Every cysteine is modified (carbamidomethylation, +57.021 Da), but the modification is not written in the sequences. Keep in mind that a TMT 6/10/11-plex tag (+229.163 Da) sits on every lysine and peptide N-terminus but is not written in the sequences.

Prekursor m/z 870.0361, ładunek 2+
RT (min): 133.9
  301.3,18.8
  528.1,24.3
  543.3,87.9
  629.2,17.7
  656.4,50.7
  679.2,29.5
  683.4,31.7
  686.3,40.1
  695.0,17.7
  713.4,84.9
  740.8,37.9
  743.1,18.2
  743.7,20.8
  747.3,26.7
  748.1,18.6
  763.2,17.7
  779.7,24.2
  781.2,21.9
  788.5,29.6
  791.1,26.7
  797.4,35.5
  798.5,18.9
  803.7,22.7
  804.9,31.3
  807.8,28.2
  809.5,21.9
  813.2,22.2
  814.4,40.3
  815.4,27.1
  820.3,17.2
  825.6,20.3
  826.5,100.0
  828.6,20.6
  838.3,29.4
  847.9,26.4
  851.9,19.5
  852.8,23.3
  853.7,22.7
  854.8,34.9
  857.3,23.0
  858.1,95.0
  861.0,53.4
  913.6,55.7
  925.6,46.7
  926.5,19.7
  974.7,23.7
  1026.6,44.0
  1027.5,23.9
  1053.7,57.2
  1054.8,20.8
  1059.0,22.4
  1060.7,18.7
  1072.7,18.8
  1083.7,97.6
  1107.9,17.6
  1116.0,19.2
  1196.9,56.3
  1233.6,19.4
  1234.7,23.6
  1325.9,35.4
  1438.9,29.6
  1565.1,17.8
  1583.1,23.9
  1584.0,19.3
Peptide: AIELGIVQPLSTIR
Confidence in the match: firm, 99%
Modified residues: only the fixed ones
Monoisotopic mass: 1738.0556 Da
Matched intensity: 48%
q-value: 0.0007
Neutral mass: 1738.058 Da
Fragment annotation: b1 (301.3), b3 (543.3), b4 (656.4), y6 (686.3), b5 (713.4), y7 (814.4), y7 isotope (815.4), b6 (826.5), p-H2O++ (861.0), y8 (913.6), b7 (925.6), b7 isotope (926.5), y9 (1026.6), y9 isotope (1027.5), b8 (1053.7), b8 isotope (1054.8), y10 (1083.7), y11 (1196.9), y12 (1325.9), y13 (1438.9), b13 (1565.1)

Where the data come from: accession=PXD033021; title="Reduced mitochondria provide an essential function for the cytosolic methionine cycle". This sample is of Paratrimastix pyriformis origin. Proteolysis was carried out with trypsin. The peptide ions were fragmented by CID; the mass spectrometer was Orbitrap Fusion. Fragment m/z values are accurate only to about 0.5.